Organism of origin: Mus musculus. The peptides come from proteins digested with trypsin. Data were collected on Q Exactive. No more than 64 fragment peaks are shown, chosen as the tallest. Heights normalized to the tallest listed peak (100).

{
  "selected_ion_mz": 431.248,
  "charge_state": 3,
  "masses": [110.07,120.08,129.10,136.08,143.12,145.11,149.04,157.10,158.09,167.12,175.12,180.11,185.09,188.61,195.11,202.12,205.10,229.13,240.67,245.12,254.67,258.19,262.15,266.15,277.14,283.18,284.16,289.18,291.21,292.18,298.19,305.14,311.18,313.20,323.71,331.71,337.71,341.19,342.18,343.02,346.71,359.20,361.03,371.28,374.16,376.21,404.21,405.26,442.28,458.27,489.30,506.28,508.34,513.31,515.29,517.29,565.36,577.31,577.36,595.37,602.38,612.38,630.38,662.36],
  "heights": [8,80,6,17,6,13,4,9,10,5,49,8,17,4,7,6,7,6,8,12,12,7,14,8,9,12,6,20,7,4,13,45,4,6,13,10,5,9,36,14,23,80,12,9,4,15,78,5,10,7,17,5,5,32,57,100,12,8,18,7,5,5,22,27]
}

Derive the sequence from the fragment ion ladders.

The uncharged mass of the precursor at m/z 431.248 (3+) is 1290.722 Da.

Beginning at water plus a proton (19.018), read the y ions from the C-terminus:
y1 175.12: +156.10 = R
y2 262.15: +87.03 = S
y3 359.20: +97.05 = P
y4 458.27: +99.07 = V
y5 515.29: +57.02 = G
y6 662.36: +147.07 = F
The last y ion falls 629.37 short of MH+, which corresponds to a stretch of undetermined residues

The b series is read from the N-terminus and starts from a proton (1.007):
b1 305.14: +304.13 = C(+57.02) with the terminal +144.10
b2 404.21: +99.07 = V
b3 517.29: +113.08 = L/I
b4 630.38: +113.09 = L/I

The matched peptide is [iTRAQ4plex]-C[Carbamidomethyl]VLIFGVPSR, calculated mass 1290.724 Da. Caveat: nothing in these steps tells L from I.

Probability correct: 0.99
Fragment assignments:
* 517.29 = b3
* 120.08 = imm F
* 359.20 = y3
* 404.21 = b2
* 515.29 = y5
* 175.12 = y1
* 305.14 = b1
* 342.18 = y3-NH3
* 662.36 = y6
* 630.38 = b4
* 489.30 = a3
* 185.09 = internal PS
* 376.21 = a2
* 262.15 = y2
* 145.11 = whole tag
* 245.12 = y2-NH3
* 158.09 = y1-NH3
* 277.14 = a1
* 341.19 = y3-H2O
* 157.10 = internal GV
* 180.11 = y3^2
* 266.15 = internal VPS-H2O
* 458.27 = y4
* 205.10 = internal FG
* 284.16 = internal VPS
* 129.10 = internal GV-CO
* 602.38 = a4